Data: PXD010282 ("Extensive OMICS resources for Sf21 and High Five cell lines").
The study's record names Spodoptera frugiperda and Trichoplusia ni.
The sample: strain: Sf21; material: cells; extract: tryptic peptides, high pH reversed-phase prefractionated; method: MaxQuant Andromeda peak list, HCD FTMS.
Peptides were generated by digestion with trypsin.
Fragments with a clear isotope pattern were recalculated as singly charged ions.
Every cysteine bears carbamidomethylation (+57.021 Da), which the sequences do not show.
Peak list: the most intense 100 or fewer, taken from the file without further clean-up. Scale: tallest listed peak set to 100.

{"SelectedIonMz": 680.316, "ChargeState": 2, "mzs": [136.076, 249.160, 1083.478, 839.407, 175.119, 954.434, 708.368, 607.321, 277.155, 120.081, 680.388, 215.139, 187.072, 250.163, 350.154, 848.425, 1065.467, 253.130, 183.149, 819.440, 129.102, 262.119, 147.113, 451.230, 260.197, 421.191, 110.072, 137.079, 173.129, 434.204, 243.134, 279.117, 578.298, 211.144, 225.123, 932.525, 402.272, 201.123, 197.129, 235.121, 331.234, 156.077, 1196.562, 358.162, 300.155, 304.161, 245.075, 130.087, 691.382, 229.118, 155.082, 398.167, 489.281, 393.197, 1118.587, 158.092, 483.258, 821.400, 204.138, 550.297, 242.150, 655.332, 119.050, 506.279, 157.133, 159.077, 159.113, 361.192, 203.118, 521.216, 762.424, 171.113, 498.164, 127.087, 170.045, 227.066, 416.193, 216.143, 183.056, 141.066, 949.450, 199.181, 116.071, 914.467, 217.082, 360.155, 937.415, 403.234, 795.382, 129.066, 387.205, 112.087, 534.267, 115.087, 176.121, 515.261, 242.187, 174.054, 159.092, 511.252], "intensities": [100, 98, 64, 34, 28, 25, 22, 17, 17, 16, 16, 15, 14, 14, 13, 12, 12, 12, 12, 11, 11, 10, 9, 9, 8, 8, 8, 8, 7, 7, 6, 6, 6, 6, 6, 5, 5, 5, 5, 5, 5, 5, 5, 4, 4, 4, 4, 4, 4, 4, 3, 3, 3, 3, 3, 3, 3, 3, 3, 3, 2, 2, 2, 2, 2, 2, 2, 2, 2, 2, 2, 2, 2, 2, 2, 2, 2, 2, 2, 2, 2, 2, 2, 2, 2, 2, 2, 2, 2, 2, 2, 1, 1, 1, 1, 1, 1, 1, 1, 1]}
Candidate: YIEDMTGVFER - 99%
Molecular formula: C60H90N14O20S | Explained intensity: 64% | Precursor neutral mass: 1358.617 Da
Ion assignments:
| m/z | ion |
|---|---|
| 136.08 | Imm-Y |
| 249.16 | a2 |
| 1083.48 | y9 |
| 839.41 | y7 |
| 175.12 | y1 |
| 954.43 | y8 |
| 708.37 | y6 |
| 607.32 | y5 |
| 277.16 | b2 |
| 120.08 | Imm-F |
| 215.14 | internal IE-CO |
| 250.16 | a2 13C |
| 1065.47 | y9-H2O |
| 451.23 | y3 |
| 137.08 | Imm-Y 13C |
| 434.20 | y3-NH3 |
| 243.13 | internal IE |
| 225.12 | internal IE-H2O |
| 1196.56 | y10 |
| 358.16 | internal IED |
| 304.16 | y2 |
| 245.08 | internal ED |
| 158.09 | y1-NH3 |
| 821.40 | y7-H2O |
| 550.30 | y4 |
| 159.08 | internal TG |
| 227.07 | internal ED-H2O |
| 216.14 | internal IE-CO 13C |
| 141.07 | internal TG-H2O |
| 217.08 | internal ED-CO |
| 937.42 | y8-NH3 |
| 112.09 | Imm-R-NH3 |
| 176.12 | y1 13C |